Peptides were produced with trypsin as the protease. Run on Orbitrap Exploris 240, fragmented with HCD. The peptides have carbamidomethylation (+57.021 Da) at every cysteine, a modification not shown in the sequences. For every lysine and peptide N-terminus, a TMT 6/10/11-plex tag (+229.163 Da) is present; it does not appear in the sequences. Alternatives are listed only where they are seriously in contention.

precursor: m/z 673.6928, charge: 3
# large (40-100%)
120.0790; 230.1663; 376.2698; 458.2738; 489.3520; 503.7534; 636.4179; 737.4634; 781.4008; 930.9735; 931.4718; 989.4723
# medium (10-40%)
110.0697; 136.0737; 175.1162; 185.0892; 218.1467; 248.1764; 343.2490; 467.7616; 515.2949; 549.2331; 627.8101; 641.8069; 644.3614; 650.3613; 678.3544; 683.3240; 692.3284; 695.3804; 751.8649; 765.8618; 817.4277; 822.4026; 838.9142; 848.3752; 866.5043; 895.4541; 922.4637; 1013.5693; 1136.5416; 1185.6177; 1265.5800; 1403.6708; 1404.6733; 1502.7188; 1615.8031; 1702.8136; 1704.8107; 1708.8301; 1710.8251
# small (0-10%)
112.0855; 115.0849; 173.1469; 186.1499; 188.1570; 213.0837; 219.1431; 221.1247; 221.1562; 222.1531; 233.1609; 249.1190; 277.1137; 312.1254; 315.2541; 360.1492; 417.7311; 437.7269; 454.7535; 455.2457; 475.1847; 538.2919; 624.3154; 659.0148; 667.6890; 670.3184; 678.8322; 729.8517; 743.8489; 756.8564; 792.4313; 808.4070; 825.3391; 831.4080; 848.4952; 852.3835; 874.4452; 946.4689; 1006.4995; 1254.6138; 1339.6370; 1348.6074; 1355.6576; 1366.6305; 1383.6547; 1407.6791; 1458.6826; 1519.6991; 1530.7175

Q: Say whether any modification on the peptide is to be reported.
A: No reportable modification.

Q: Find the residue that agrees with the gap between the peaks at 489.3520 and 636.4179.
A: Observed difference: 147.0659. Matching residue: phenylalanine (F). Residue mass: 147.0684.

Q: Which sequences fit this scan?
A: LDGYRGDFETFIK
Confidence: 0.99

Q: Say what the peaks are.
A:
120.0790  Imm-F
503.7534  b7++
230.1663  cleaved tag
376.2698  y1
489.3520  y2
989.4723  b7-NH3
781.4008  y11++
737.4634  y4
458.2738  b2
636.4179  y3
1013.5693  y6
765.8618  b11++
641.8069  b9++
515.2949  b3
136.0737  Imm-Y
692.3284  b10++
678.3544  b4
866.5043  y5
650.3613  a4
1185.6177  y8
817.4277  b5-NH3
1502.7188  a11
343.2490  b1
838.9142  y12++
822.4026  b12++
683.3240  b10-H2O++
1136.5416  b8-NH3
1265.5800  b9-NH3
756.8564  b11-H2O++
417.7311  b5++
221.1247  int(TF-CO)
1006.4995  b7
315.2541  a1
112.0855  Imm-R-NH3
1530.7175  b11
874.4452  b6-NH3
277.1137  int(FE)
848.4952  y5-H2O
1355.6576  a10
249.1190  int(TF)
667.6890  parent-H2O+++
437.7269  b6-NH3++
1383.6547  b10
1366.6305  b10-NH3

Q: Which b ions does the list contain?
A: b1, b2, b3, b4, b5, b7, b9, b10, b11 and b12.

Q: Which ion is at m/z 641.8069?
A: The identity of the m/z 641.8069 peak is b9++: the first 9 residues (LDGYRGDFE), charge 2+.